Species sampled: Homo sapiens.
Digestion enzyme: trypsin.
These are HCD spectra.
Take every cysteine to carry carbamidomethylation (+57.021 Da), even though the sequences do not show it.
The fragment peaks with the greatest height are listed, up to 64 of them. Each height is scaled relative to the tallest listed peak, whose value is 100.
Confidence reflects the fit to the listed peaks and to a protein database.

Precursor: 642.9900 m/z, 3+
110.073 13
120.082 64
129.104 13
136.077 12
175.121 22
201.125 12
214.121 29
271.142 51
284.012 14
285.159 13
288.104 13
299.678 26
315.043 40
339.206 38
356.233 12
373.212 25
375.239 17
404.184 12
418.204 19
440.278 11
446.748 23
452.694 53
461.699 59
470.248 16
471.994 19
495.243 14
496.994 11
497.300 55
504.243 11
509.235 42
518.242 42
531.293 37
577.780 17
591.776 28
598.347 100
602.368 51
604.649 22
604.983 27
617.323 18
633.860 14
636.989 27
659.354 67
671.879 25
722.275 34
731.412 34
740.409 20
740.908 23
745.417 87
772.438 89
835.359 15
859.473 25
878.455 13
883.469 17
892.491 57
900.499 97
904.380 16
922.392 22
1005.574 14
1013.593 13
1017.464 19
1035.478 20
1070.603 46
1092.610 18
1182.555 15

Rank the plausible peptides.
1) N[+0.9840]GGSMHHLSLFFTGHRK (prob. 99%)

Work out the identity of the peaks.
110.073 = immonium H, 120.082 = immonium F, 129.104 = y1-18, 201.125 = int LS, 299.678 = y5(2+), 373.212 = y6(2+), 440.278 = y3, 446.748 = y7(2+), 452.694 = b9-18(2+), 461.699 = b9(2+), 497.300 = y4, 509.235 = b10-18(2+), 518.242 = b10(2+), 591.776 = b11(2+), 598.347 = y5, 604.649 = y16(3+), 604.983 = y16(3+) 13C, 636.989 = prec-18(3+), 671.879 = y11(2+), 722.275 = b7, 740.409 = y12(2+), 740.908 = y12(2+) 13C, 745.417 = y6, 835.359 = b8, 892.491 = y7, 904.380 = b9-18, 922.392 = b9, 1005.574 = y8, 1017.464 = b10-18, 1035.478 = b10, 1092.610 = y9, 1182.555 = b11